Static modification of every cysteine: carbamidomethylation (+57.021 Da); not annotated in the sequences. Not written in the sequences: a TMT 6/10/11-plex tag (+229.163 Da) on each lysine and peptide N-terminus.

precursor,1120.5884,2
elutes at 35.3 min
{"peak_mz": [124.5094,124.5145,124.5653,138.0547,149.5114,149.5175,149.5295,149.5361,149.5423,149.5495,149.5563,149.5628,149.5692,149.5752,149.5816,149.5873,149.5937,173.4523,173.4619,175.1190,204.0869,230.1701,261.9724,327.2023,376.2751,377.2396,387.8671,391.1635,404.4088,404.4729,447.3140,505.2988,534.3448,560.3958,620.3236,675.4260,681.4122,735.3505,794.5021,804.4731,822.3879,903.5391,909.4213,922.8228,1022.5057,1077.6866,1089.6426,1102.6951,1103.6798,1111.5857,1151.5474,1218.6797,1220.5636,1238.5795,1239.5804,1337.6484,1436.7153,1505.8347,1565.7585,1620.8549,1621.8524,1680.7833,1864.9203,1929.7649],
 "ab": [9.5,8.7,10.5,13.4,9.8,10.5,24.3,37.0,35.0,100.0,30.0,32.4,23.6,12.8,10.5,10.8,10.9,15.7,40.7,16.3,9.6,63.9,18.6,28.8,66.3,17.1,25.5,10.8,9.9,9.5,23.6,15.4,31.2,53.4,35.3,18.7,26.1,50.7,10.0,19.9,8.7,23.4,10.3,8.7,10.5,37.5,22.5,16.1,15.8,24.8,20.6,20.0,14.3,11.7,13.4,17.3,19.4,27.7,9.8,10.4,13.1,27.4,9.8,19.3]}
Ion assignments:
| m/z | ion |
|---|---|
| 376.28 | y1 +K |
| 447.31 | y2 +A |
| 560.40 | y3 +L |
| 675.43 | y4 +D |
| 804.47 | y5 +E |
| 903.54 | y6 +V |
| 1089.64 | y8 +SV |
| 1218.68 | y9 +E |
| 1505.83 | y12 +SSI |
| 1620.85 | y13 +D |
| 377.24 | b1 +F |
| 505.30 | b2 +Q |
| 620.32 | b3 +D |
| 735.35 | b4 +D |
| 822.39 | b5 +S |
| 909.42 | b6 +S |
| 1022.51 | b7 +I |
| 1151.55 | b8 +E |
| 1238.58 | b9 +S |
| 1337.65 | b10 +V |
| 1436.72 | b11 +V |
| 1565.76 | b12 +E |
| 1680.78 | b13 +D |
| 1864.92 | b15 +LA |
| 1220.56 | b9-H2O |
| 1111.59 | precursor-H2O^2 |
| 230.17 | intact tag |
| 1239.58 | b9 iso1 |
| 1621.85 | y13 iso1 |
Match: FQDDSSIESVVEDLAK (99%)
PTMs: only the fixed ones
Molecular formula: C92[13C]8H160N20[15N]2O35
Matched intensity: 48%
Source protein: OTU domain-containing protein 6A (OTUD6A, Q7L8S5)
Residues: 66-81
Organism: Homo sapiens
Measured neutral mass: 2239.162 Da
Residues whose order the peaks leave open: none

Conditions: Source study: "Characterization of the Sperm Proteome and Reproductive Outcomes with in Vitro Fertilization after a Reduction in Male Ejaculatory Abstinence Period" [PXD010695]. Species sampled: Homo sapiens. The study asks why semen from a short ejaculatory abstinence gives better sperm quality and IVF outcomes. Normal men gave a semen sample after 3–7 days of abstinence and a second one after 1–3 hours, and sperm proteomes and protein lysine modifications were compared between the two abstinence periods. Recorded for this sample: material: sperm from semen; clinical group: normal. The sample was digested using trypsin. The fragmentation method was HCD, and the measurements were made on Orbitrap Fusion.